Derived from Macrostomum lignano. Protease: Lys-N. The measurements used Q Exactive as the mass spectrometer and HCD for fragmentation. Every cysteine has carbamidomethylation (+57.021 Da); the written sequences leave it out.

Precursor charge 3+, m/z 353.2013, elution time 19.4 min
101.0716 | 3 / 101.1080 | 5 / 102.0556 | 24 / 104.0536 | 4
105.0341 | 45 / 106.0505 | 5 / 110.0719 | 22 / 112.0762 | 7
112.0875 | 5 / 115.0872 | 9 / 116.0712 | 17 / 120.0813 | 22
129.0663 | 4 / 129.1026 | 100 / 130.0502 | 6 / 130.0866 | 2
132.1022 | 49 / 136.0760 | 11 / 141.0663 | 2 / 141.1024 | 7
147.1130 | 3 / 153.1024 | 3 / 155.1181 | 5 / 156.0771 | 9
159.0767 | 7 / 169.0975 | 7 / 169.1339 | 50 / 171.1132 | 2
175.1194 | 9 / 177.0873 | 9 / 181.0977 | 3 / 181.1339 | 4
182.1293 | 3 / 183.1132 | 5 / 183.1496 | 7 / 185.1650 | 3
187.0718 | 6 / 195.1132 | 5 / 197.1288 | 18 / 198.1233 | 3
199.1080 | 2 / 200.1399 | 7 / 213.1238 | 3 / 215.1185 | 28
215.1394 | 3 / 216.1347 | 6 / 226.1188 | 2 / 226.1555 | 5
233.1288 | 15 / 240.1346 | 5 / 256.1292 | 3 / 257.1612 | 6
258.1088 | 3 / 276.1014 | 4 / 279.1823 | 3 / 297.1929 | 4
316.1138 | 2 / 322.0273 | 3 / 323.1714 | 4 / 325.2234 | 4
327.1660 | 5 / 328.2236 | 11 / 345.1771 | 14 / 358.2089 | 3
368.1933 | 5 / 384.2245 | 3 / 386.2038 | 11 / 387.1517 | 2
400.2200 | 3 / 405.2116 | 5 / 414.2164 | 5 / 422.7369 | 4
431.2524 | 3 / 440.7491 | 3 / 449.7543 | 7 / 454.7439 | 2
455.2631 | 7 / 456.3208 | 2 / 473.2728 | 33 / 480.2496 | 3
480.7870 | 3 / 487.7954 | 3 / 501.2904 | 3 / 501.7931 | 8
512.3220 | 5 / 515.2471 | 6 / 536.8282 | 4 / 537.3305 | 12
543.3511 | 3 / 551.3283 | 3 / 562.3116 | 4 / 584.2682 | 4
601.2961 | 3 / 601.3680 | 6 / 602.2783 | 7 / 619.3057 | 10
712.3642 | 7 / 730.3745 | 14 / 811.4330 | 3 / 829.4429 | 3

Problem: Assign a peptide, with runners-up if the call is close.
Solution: KAGEESKPVL, very high

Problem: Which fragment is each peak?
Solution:
132.1022,y1
102.0556,imm. E
730.3745,b7
386.2038,b4
328.2236,y3
200.1399,b2
602.2783,b6
712.3642,b7-18
515.2471,b5
257.1612,b3
414.2164,b8(2+)
101.1080,a1
368.1933,b4-18
240.1346,b3-17
183.1132,b2-17
405.2116,b8-18(2+)
584.2682,b6-18
182.1293,b2-18
543.3511,y5
358.2089,a4
456.3208,y4
454.7439,b9-18(2+)

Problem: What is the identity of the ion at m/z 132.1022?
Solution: For m/z 132.1022, the assignment is y1: the last residue (L), charge 1+.

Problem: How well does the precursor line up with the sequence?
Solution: That is an error of +0.5 ppm, since the calculated m/z is 353.2011.

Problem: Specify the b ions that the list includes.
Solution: b2, b3, b4, b5, b6, b7 and b8.

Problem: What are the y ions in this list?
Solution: y1, y3, y4 and y5.